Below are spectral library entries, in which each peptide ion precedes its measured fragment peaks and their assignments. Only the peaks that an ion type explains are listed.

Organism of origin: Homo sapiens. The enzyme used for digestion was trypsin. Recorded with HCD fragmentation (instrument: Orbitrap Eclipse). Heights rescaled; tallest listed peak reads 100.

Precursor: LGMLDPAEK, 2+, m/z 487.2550
84.04 15 imm(E-H2O)
84.08 17 imm(K-NH3)
86.10 100 imm(L/I)
102.05 11 imm(E)
104.05 18 imm(M)
129.10 22 y1-H2O
130.09 12 y1-NH3
143.12 6 a2
147.11 17 y1
171.11 13 b2
258.14 11 y2-H2O
276.16 4 y2
298.14 14 int PAE
302.15 9 b3
347.19 7 y3
402.20 9 y7++
444.24 44 y4
559.27 15 y5
672.36 19 y6
803.40 9 y7
860.42 25 y8
Match confidence: high

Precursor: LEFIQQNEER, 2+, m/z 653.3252
120.08 81 imm(F)
158.09 16 y1-NH3
175.12 63 y1
215.14 67 a2
243.13 100 b2
304.16 20 y2
390.20 40 b3
523.26 24 y8-H2O++
532.27 13 y8++
547.25 18 y4
644.32 25 parent-H2O++
675.31 27 y5
785.35 14 y6-H2O
786.34 25 y6-NH3
803.37 97 y6
916.45 49 y7
1063.52 50 y8
Match confidence: high